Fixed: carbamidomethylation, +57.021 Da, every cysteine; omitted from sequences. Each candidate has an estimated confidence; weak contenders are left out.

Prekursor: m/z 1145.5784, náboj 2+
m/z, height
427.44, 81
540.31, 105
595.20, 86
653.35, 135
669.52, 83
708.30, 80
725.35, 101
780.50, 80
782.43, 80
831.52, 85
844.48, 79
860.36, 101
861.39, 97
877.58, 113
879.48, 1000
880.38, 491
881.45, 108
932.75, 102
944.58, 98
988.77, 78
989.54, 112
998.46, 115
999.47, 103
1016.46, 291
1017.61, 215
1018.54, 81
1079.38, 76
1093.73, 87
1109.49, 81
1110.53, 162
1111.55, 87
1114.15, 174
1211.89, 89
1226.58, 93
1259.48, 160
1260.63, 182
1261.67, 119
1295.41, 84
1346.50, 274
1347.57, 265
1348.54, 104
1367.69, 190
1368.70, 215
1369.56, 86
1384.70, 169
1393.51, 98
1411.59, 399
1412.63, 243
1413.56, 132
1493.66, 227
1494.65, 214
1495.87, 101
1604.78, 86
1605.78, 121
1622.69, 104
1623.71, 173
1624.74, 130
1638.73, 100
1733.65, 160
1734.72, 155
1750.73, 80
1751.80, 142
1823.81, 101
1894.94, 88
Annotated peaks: [(540.31, "b5"), (653.35, "y6"), (780.50, "b7-17"), (782.43, "y7"), (879.48, "y8"), (880.38, "y8 isotope"), (944.58, "b8"), (988.77, "y17^2+"), (998.46, "y9-18"), (1016.46, "y9"), (1017.61, "y9 isotope"), (1259.48, "y11"), (1346.50, "y12"), (1347.57, "y12 isotope"), (1411.59, "b12"), (1412.63, "b12 isotope"), (1493.66, "y13"), (1494.65, "y13 isotope"), (1622.69, "y14"), (1750.73, "y15"), (1751.80, "b15")]
Proposed peptides:
1. AIELLQEFSDQHPENAAEIK(+8.01) [99%]
Mods: a heavy SILAC label on K20 | Formula: C94[13C]6H156N24[15N]2O35 | Calculated mass: 2289.1368 Da | Matched intensity: 50% | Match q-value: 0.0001 | Protein match: Signal recognition particle subunit SRP72 (SRP72, O76094) | Protein positions: 357-376 | Species: Homo sapiens | Neutral mass: 2289.142 Da | Order not fixed by the main ion series: A1-E3, D10-Q11, A16-K20

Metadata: Sample species: Homo sapiens. Sample details: strain: RPE-1; material: cell lysate; extract: GFP nanotrap immunoprecipitation; silac channels: GFP (light), GFP-SNX3 (medium), GFP-SNX12 (heavy). The sample was digested using trypsin. For these measurements the instrument was LTQ Orbitrap Velos and fragmentation was done by CID. Expect fragment mass errors of up to 0.5 m/z.